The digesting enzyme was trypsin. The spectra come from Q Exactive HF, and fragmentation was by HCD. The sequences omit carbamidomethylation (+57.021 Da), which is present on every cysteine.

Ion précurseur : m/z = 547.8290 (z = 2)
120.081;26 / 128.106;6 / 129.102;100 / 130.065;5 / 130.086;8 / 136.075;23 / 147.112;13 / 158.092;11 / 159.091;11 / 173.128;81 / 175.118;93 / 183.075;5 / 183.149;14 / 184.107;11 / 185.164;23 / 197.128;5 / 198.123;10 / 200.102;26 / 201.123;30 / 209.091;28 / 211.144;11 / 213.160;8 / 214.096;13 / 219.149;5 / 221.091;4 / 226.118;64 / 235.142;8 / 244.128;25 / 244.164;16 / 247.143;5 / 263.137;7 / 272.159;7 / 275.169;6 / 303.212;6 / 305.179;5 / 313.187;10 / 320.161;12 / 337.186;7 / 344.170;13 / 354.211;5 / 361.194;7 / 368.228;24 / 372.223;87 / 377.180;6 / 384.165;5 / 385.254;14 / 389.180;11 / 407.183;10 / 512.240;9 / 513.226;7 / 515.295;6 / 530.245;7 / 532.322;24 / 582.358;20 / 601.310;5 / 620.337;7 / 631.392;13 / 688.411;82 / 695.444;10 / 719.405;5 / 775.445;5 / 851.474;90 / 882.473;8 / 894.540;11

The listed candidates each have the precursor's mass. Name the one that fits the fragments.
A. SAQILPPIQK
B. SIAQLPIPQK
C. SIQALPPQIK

B
The matched b and y ions number 4 for A, 8 for B and 5 for C.

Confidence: very high, 99%
Assignments:
129.102,y1-H2O+
130.086,y1-NH3+
147.112,y1+
173.128,a2+
201.123,b2+
244.164,a3+
272.159,b3+
275.169,y2+
313.187,IAQ internal
354.211,y3-H2O+
372.223,y3+
582.358,y5+
695.444,y6+
894.540,y8+